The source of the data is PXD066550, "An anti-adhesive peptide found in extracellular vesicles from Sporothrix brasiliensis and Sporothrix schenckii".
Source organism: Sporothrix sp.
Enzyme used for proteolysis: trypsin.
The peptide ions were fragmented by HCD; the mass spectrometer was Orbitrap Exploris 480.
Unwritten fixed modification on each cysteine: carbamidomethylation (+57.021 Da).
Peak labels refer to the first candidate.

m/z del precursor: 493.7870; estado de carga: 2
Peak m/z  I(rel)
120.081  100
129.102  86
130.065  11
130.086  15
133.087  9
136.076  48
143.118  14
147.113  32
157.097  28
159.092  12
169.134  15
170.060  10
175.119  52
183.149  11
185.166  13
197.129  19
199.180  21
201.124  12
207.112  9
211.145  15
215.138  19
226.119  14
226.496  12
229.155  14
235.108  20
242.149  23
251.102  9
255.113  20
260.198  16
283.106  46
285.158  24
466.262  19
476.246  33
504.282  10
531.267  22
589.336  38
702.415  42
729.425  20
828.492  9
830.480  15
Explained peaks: 175.12: y1 | 476.25: y4 | 589.34: y5 | 702.42: y6 | 830.48: y7 | 157.10: b1 | 285.16: b2 | 129.10: a1
Best candidate: [Carbamyl]-LQLLTAER
How sure: probable, 90%
Modified residues: carbamylation on the N-terminus; Monoisotopic mass: 985.5556 Da; Precursor mass error: +3.9 ppm; Cleavages seen: 5 of 7; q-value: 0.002; Observed mass: 985.559 Da; Residues whose order the peaks leave open: T5-E7